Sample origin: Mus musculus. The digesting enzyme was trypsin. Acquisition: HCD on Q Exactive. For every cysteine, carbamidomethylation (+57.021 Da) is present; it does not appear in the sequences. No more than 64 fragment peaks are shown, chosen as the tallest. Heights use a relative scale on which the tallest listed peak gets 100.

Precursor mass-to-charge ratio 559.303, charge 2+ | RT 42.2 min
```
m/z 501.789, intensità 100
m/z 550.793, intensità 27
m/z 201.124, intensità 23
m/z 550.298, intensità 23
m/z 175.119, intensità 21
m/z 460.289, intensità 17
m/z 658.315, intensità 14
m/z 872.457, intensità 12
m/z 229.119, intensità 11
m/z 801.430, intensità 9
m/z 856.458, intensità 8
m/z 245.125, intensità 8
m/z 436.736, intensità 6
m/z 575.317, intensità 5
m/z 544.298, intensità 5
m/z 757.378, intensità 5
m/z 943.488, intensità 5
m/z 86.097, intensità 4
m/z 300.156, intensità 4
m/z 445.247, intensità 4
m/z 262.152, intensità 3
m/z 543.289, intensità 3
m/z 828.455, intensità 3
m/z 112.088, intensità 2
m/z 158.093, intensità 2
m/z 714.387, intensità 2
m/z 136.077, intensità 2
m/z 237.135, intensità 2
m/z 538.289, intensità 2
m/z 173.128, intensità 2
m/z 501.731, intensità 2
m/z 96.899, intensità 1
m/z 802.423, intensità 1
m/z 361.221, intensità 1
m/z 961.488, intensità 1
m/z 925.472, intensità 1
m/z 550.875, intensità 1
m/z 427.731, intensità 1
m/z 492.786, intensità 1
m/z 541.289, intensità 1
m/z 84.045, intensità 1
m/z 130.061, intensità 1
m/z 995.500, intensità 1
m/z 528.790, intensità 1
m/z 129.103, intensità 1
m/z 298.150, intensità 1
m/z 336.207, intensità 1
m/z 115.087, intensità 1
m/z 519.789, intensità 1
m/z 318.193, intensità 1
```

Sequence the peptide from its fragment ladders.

The neutral mass of the precursor (m/z 559.303, 2+) is 1116.591 Da.

For the y series, read from the C-terminus and start from water plus a proton (19.018):
y1 175.119: +156.101 = R
y2 262.152: +87.033 = S
y3 361.221: +99.069 = V
y4 460.289: +99.068 = V
y5 575.317: +115.028 = D
Last y ion to whole peptide (MH+): 542.28 = a stretch that the mass alone does not identify

The b-ion series, read from the N-terminus, with a start of 1.007 (one proton):
b2 229.119: +228.112 = a gap that may be D + L/I, or E + V, or M + P (this step gives no order)
b3 300.156: +71.037 = A
b5 543.289: +243.133 = a gap that may be D + K, or R + S (this step gives no order)
b6 658.315: +115.026 = D
b8 856.458: +198.143 = perhaps V + V
b9 943.488: +87.030 = S
Between the last b ion and the whole peptide (MH+ - H2O): 156.10 = R

Sequence with mass gaps: {228.112}A{243.133}DVVSR.

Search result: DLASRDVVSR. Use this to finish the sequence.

The gap of 228.112 is DL, calculated 228.111.
The gap of 243.133 is SR, calculated 243.133.
Its calculated mass is 1116.589 Da, and the precursor gives 1116.591.

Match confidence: 99%
Peak assignments: y1 = 175.119, y2 = 262.152, y3 = 361.221, y4 = 460.289, y5 = 575.317, y8^2 = 445.247, y9^2 = 501.789, b2 = 229.119, b3 = 300.156, b5 = 543.289, b6 = 658.315, b8 = 856.458, b9 = 943.488, y1-NH3 = 158.093, y2-NH3 = 245.125, y6-NH3 = 714.387, y7-NH3 = 801.430, y8-NH3 = 872.457, y8-NH3^2 = 436.736, y9-H2O^2 = 492.786, b9-H2O = 925.472, a2 = 201.124, a8 = 828.455, precursor-H2O^2 = 550.298, precursor-NH3^2 = 550.793, immonium L/I = 86.097, immonium R-NH3 = 112.088